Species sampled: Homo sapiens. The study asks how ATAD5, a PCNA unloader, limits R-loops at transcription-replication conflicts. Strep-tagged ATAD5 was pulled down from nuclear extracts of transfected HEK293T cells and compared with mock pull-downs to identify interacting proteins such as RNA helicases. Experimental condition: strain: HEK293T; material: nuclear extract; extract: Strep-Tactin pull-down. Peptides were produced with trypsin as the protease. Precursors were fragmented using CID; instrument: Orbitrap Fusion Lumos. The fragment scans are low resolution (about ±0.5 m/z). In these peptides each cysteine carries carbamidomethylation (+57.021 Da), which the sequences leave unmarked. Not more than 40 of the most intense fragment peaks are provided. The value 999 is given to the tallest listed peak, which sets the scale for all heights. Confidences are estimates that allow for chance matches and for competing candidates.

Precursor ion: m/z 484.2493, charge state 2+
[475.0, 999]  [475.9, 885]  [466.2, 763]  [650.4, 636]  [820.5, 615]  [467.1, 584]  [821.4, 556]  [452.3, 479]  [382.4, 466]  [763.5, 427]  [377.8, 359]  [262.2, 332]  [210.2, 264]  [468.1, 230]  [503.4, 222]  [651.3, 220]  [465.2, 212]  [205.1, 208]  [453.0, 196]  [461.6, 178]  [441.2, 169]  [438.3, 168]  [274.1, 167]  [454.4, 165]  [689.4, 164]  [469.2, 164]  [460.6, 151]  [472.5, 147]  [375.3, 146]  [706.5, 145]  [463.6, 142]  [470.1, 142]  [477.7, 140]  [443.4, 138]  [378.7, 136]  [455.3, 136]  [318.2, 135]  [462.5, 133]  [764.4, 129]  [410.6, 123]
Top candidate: FGLM[+15.9949]QLDK, probability 99%
PTMs: oxidation on M4 | Molecular formula: C43H70N10O13S | Calculated mass: 966.4845 Da | Intensity explained: 43% | Backbone bonds with an ion: 6 of 7 | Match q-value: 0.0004 | Protein match: Lysozyme g-like protein 2 (LYG2, Q86SG7) | Position in protein: 123-130 | Protein's organism: Homo sapiens | Precursor neutral mass: 966.484 Da
Fragment matches: 205.1 = b2; 262.2 = y2; 318.2 = b3; 375.3 = y3; 382.4 = y6++; 465.2 = b4; 475.0 = precursor-H2O++; 503.4 = y4; 650.4 = y5; 651.3 = y5 13C; 689.4 = b6-NH3; 706.5 = b6; 763.5 = y6; 764.4 = y6 13C; 820.5 = y7